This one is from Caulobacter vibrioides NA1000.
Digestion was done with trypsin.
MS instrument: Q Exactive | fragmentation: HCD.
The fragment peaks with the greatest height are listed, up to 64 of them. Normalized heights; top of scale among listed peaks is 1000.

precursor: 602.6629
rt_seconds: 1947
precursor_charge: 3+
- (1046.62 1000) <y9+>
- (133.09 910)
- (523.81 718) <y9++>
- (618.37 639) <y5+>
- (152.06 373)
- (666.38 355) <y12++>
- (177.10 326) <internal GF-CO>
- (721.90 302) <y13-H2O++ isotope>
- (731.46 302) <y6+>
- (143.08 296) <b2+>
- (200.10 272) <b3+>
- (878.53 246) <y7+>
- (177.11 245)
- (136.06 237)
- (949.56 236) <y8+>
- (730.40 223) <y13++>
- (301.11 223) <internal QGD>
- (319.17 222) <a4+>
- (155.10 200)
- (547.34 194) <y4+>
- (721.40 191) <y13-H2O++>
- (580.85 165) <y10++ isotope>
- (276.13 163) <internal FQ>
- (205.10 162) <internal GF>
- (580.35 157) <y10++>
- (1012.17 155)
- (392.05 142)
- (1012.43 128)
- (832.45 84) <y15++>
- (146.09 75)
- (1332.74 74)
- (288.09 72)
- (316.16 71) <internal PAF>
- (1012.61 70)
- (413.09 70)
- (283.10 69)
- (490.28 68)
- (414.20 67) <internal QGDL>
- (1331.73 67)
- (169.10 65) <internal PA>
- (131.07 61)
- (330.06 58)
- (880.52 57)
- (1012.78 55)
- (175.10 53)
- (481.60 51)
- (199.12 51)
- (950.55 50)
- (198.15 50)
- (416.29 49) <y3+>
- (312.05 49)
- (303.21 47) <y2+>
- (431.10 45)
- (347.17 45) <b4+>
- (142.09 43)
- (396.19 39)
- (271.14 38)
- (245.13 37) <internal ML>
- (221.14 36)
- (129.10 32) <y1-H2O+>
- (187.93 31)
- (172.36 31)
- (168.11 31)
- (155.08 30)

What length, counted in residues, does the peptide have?
It contains 17 residues.

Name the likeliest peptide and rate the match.
AAGFQGDLPAFIAMLRK
Confidence: 99%

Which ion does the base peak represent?
The signal at m/z 1046.62 corresponds to y9+, namely the last 9 residues (PAFIAMLRK), charge 1+.